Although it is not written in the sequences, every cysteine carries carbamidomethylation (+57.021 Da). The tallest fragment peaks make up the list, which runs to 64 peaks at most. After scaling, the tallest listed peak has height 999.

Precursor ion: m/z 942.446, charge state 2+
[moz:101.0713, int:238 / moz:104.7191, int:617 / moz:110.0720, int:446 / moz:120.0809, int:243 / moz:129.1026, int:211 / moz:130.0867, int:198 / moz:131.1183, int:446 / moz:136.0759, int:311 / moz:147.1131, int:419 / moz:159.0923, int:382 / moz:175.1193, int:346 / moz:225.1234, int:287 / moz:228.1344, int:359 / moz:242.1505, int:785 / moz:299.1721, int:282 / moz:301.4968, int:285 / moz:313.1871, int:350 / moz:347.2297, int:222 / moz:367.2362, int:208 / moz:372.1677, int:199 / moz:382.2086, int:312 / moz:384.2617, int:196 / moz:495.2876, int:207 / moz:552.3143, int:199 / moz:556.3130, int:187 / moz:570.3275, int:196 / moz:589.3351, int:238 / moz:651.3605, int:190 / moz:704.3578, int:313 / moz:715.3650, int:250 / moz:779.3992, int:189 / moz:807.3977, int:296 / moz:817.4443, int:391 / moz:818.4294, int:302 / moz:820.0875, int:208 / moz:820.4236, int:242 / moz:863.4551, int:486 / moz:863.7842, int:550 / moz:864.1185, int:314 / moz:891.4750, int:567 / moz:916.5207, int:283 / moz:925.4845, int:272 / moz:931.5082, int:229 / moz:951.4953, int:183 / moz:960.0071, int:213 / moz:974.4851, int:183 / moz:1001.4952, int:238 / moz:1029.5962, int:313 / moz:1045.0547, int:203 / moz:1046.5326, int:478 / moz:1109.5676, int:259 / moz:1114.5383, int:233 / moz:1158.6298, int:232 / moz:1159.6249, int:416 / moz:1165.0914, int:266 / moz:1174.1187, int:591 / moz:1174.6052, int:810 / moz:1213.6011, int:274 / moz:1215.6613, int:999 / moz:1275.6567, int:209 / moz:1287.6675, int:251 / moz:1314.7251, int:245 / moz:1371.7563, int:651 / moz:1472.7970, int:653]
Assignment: NAWAEVVCTPAEFVYK
Match probability: 0.45
Fragment assignments: y(1) = 147.11, imm(W) = 159.09, imm(Y) = 136.08, y(10) = 1213.60, imm(F) = 120.08, y(9) = 1114.54, y(1)-H2O = 129.10, b(3) = 372.17, y(1)-NH3 = 130.09, y(4) = 556.31

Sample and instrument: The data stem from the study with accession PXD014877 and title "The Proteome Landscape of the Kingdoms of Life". Peptides were produced with trypsin as the protease. Note that the data were acquired on Q Exactive with HCD fragmentation.